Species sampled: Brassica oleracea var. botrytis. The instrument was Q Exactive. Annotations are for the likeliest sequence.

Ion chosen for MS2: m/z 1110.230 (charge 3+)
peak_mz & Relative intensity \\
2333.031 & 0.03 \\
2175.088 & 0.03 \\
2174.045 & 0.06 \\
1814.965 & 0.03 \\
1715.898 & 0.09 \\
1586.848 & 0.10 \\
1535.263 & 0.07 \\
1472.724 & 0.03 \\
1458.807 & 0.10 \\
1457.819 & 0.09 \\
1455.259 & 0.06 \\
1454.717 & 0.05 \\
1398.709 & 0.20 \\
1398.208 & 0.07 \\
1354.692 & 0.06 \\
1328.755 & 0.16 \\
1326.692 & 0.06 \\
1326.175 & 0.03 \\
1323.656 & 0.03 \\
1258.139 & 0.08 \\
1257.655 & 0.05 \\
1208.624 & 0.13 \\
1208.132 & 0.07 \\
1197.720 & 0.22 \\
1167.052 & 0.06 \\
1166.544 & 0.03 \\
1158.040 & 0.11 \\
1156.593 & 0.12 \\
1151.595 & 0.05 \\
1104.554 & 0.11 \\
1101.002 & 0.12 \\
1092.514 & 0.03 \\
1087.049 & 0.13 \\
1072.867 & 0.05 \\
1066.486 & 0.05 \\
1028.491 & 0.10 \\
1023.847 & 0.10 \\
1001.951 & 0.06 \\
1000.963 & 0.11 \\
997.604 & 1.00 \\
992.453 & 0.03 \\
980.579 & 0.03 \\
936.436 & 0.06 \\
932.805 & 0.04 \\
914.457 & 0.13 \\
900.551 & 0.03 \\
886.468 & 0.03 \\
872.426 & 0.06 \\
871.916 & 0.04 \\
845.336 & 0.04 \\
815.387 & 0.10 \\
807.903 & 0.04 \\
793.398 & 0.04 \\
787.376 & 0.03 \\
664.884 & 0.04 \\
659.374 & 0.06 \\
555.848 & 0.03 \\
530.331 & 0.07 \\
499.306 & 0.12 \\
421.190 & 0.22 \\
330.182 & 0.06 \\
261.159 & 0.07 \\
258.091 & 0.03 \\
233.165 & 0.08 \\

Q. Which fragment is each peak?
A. {"530.331": "y_4", "659.374": "y_5", "900.551": "y_7", "997.604": "y_8", "499.306": "y_8++", "555.848": "y_9++", "1197.720": "y_10", "1328.755": "y_11", "664.884": "y_11++", "1457.819": "y_12", "1586.848": "y_13", "1715.898": "y_14", "1814.965": "y_15", "1087.049": "y_18++", "1257.655": "y_21++", "1326.175": "y_22++", "1354.692": "y_23++", "1398.208": "y_24++", "261.159": "b_2", "421.190": "b_3", "815.387": "b_7", "914.457": "b_8", "1028.491": "b_9", "1156.593": "b_10", "871.916": "b_15++", "936.436": "b_16++", "1000.963": "b_17++", "1066.486": "b_18++", "1166.544": "b_20++", "980.579": "y_8-NH3", "992.453": "b_17-NH3++", "1101.002": "b_19-H2O++", "1158.040": "b_20-NH3++", "233.165": "a_2", "886.468": "a_8", "1104.554": "precursor-NH3+++", "258.091": "PC[+57.0215] internal", "872.426": "b_15++ isotope", "1167.052": "b_20++ isotope", "1258.139": "y_21++ isotope", "1326.692": "y_22++ isotope", "1398.709": "y_24++ isotope", "1458.807": "y_12 isotope"}

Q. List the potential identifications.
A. LFC[+57.0215]ISGHVNKPC[+57.0215]TVEEEMSIPLKELIER
Est. probability: 0.99

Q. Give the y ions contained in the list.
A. y4, y5, y7, y8, y9, y10, y11, y12, y13, y14, y15, y18, y21, y22, y23 and y24.

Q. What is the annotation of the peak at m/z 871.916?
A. Assignment for m/z 871.916: b_15++, i.e. the first 15 residues (LFCISGHVNKPCTVE), charge 2+.

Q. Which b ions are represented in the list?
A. b2, b3, b7, b8, b9, b10, b15, b16, b17, b18 and b20.